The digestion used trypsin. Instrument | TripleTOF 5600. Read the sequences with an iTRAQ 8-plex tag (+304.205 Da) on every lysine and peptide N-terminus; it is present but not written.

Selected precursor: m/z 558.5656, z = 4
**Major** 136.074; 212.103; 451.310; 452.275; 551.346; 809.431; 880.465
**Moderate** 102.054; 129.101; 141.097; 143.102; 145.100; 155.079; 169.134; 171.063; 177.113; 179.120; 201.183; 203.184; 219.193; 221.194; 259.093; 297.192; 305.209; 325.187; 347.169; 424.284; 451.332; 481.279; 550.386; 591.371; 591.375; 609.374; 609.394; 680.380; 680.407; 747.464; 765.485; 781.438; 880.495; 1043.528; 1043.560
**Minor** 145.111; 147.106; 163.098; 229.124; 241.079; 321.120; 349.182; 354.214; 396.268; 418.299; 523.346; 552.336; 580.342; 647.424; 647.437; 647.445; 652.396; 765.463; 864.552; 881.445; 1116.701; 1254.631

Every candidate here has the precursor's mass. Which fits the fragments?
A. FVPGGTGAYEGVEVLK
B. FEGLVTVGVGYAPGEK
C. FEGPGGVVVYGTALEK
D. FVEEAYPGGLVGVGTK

Answer D: FVEEAYPGGLVGVGTK.

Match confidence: firm, 99%
Matched peaks: imm(E) 102.054 | imm(Y) 136.074 | PG internal 155.079 | PGG internal 212.103 | EE-H2O internal 241.079 | EE internal 259.093 | tag ion 305.209 | PGGL internal 325.187 | a1 424.284 | y1 451.310 | b1 452.275 | a2 523.346 | b2 551.346 | y3-H2O 591.375 | y3 609.394 | a3 652.396 | b3 680.380 | y5-H2O 747.464 | y5 765.485 | a4 781.438 | b4 809.431 | y6 864.552 | b5 880.465 | b6 1043.528 | b9 1254.631